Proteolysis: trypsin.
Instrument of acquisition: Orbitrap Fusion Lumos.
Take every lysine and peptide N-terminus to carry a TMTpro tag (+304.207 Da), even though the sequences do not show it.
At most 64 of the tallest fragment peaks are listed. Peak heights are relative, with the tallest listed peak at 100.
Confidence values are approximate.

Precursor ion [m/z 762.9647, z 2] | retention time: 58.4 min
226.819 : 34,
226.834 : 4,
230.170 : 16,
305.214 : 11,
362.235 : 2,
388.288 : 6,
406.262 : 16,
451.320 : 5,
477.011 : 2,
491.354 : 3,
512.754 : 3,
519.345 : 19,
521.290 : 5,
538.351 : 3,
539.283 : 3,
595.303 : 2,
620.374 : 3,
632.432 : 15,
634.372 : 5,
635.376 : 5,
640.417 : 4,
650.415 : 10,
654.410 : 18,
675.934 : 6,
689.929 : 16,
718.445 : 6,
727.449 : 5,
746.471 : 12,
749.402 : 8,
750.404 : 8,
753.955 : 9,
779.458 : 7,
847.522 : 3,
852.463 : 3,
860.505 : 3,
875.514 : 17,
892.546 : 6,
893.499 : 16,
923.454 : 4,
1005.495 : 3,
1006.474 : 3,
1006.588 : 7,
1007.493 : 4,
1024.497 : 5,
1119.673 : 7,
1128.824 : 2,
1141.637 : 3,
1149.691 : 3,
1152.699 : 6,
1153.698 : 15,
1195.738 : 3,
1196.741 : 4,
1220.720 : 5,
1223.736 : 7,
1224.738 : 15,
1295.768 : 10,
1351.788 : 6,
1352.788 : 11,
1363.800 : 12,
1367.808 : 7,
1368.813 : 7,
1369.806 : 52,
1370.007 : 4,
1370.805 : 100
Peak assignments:
y4 650.415
y5 779.458
y6 893.499
y7 1006.588
y8 1119.673
b1 406.262
b2 519.345
b3 632.432
b4 746.471
b5 875.514
b6^2 654.410
b7^2 689.929
b8^2 718.445
a2 491.354
a5 847.522
parent-H2O^2 753.955
tag ion 305.214
Candidate: TLLNEKAGA, high, 99%
Modifications: only the fixed ones; Molecular formula: C55[13C]14H119N13[15N]4O20; Neutral mass: 1523.915 Da; Order not shown by the fragments: none